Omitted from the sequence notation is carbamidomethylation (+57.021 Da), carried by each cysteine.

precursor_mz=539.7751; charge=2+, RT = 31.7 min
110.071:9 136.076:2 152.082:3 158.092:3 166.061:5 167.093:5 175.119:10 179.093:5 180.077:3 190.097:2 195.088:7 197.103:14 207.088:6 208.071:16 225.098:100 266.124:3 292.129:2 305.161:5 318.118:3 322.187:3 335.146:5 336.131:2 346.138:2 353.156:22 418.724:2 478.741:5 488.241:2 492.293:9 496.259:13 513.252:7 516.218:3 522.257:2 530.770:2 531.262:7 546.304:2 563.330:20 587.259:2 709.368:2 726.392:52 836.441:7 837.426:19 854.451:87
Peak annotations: 175.12 = y(1)+; 322.19 = y(2)+; 492.29 = y(4)+; 563.33 = y(5)+; 726.39 = y(6)+; 854.45 = y(7)+; 496.26 = y(8)++; 225.10 = b(2)+; 353.16 = b(3)+; 516.22 = b(4)+; 587.26 = b(5)+; 158.09 = y(1)-NH3+; 305.16 = y(2)-NH3+; 546.30 = y(5)-NH3+; 709.37 = y(6)-NH3+; 837.43 = y(7)-NH3+; 207.09 = b(2)-H2O+; 335.15 = b(3)-H2O+; 336.13 = b(3)-NH3+; 197.10 = a(2)+; 530.77 = precursor-H2O++; 531.26 = precursor-NH3++; 266.12 = HQ internal; 292.13 = QY internal; 110.07 = immonium H; 136.08 = immonium Y
Proposed sequence: SHQYAGIFR (99%)
Formula: C49H71N15O13 | Calculated monoisotopic mass: 1077.5356 Da | Share of listed intensity explained: 84% | Precursor neutral mass: 1077.536 Da | Order not shown by the fragments: G6-I7

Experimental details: The sample material stems from Homo sapiens. Fragmented by HCD.